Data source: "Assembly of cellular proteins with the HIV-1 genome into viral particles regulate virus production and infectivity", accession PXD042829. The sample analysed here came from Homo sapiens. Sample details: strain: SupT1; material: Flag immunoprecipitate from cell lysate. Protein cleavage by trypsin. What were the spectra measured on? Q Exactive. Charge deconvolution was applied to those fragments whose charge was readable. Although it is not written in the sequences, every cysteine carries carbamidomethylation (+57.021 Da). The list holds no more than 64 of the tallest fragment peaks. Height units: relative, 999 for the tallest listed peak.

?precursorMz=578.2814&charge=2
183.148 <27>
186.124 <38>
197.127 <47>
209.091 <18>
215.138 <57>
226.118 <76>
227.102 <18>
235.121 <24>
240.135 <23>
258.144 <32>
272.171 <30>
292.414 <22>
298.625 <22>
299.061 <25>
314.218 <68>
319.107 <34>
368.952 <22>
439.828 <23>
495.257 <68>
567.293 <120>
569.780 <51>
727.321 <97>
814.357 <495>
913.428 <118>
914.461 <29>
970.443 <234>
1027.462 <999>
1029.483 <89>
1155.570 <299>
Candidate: KGGVSCGTSFR (confidence 99%)
Theoretical neutral mass: 1154.5502 Da; Explained intensity: 71%; Source protein: Wings apart-like protein homolog (WAPL, Q7Z5K2); Protein positions: 339-349; Neutral mass: 1154.548 Da
Ion assignments: 186.124 is b_2, 226.118 is b_3-NH3, 319.107 is int CGT, 567.293 is y_5, 569.780 is precursor-NH3++, 727.321 is y_6, 814.357 is y_7, 913.428 is y_8, 970.443 is y_9, 1027.462 is y_10